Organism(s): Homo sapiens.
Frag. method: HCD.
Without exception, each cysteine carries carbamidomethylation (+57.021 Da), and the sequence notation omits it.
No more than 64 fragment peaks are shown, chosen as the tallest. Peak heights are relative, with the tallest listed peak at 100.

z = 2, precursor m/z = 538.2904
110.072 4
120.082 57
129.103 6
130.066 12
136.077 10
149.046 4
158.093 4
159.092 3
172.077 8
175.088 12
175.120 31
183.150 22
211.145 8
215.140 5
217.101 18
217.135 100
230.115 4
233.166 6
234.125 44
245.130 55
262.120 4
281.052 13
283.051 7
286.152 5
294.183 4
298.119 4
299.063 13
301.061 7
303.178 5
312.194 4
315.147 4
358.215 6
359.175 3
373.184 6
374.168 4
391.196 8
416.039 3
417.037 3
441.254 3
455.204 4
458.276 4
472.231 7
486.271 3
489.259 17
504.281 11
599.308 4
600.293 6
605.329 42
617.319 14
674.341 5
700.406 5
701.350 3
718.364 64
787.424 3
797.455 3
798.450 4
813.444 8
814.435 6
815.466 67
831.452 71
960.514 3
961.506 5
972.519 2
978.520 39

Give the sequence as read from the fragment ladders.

The precursor is at m/z 538.2904, its charge is 2+, and its neutral mass is 1074.566 Da.

y-ion series, C-terminus onward, starting at 19.018 (water plus a proton):
y1 175.120: +156.102 = R
y2 303.178: +128.058 = Q
y3 489.259: +186.081 = W
y4 617.319: +128.060 = Q
y5 718.364: +101.045 = T
y6 831.452: +113.088 = L/I
y7 978.520: +147.068 = F
MH+ exceeds the last y ion by 97.05, corresponding to P

b series, N-terminal residue first, counted from a proton (1.007):
b2 245.130: +244.123 = a gap consistent with F + P, or L/I + M
b3 358.215: +113.085 = L/I

PFLTQWQR is the matched peptide, and its calculated mass is 1074.561 Da. Telling L from I takes more than these masses.

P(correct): 0.99
Peak assignments: a2 (217.135); y6 (831.452); y5 (718.364); Imm-F (120.082); b2 (245.130); y7 (978.520); y1 (175.120); y3 (489.259); y4 (617.319); y6-H2O (813.444); y3-NH3 (472.231); b3 (358.215); y4-NH3 (600.293); internal-LT (215.140); y2 (303.178); y2-NH3 (286.152); y1-NH3 (158.093); internal-TQ (230.115); internal-QW (315.147); y4-H2O (599.308); b4-H2O (441.254); Imm-W (159.092); y7-H2O (960.514)